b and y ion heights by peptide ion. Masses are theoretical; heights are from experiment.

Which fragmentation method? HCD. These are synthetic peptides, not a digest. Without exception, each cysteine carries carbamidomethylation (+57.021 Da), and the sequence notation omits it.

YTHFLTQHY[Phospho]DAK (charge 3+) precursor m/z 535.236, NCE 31
{147.113, 29%} [y1]
{218.150, 100%} [y2]
{265.118, 16%} [b2]
{333.177, 7%} [y3]
{357.136, 13%} [y5++]
{402.177, 23%} [b3]
{471.689, 15%} [y7++]
{514.751, 4%} [b8++]
{528.232, 16%} [y8++]
{549.246, 13%} [b4]
{576.207, 35%} [y4]
{601.766, 56%} [y9++]
{636.266, 4%} [b9++]
{662.330, 9%} [b5]
{670.295, 73%} [y10++]
{693.779, 44%} [b10++]
{713.265, 38%} [y5]
{720.819, 24%} [y11++]
{729.298, 6%} [b11++]
{763.377, 5%} [b6]
{841.324, 1%} [y6]
{891.436, 3%} [b7]
{942.372, 20%} [y7]
{1055.456, 17%} [y8]
{1202.524, 13%} [y9]

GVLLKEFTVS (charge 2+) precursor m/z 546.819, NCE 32
{106.050, 55%} [y1]
{157.097, 46%} [b2]
{205.118, 42%} [y2]
{270.181, 82%} [b3]
{383.265, 26%} [b4]
{511.360, 11%} [b5]
{640.403, 29%} [b6]
{710.372, 48%} [y6]
{787.471, 32%} [b7]
{823.456, 39%} [y7]
{888.519, 100%} [b8]
{936.540, 23%} [y8]

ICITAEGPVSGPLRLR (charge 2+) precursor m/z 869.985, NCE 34
{175.119, 41%} [y1]
{274.122, 80%} [b2]
{288.203, 7%} [y2]
{387.206, 9%} [b3]
{488.254, 10%} [b4]
{497.811, 7%} [y9++]
{526.322, 100%} [y10++]
{590.844, 4%} [y11++]
{626.362, 11%} [y12++]
{676.886, 8%} [y13++]
{711.462, 7%} [y6]
{733.428, 19%} [y14++]
{745.355, 3%} [b7]
{798.494, 5%} [y7]
{813.443, 32%} [y15++]
{994.616, 10%} [y9]
{1051.637, 25%} [y10]
{1180.680, 9%} [y11]
{1182.582, 4%} [b12]
{1251.717, 8%} [y12]
{1352.765, 12%} [y13]
{1451.767, 5%} [b14]
{1465.849, 5%} [y14]
{1564.852, 7%} [b15]

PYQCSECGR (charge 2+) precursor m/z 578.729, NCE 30
{175.119, 9%} [y1]
{232.140, 6%} [y2]
{261.123, 37%} [b2]
{389.182, 21%} [b3]
{392.171, 11%} [y3]
{448.671, 10%} [y7++]
{521.214, 12%} [y4]
{530.203, 10%} [y8++]
{549.213, 6%} [b4]
{608.246, 28%} [y5]
{636.245, 6%} [b5]
{768.276, 67%} [y6]
{896.335, 100%} [y7]
{1059.398, 52%} [y8]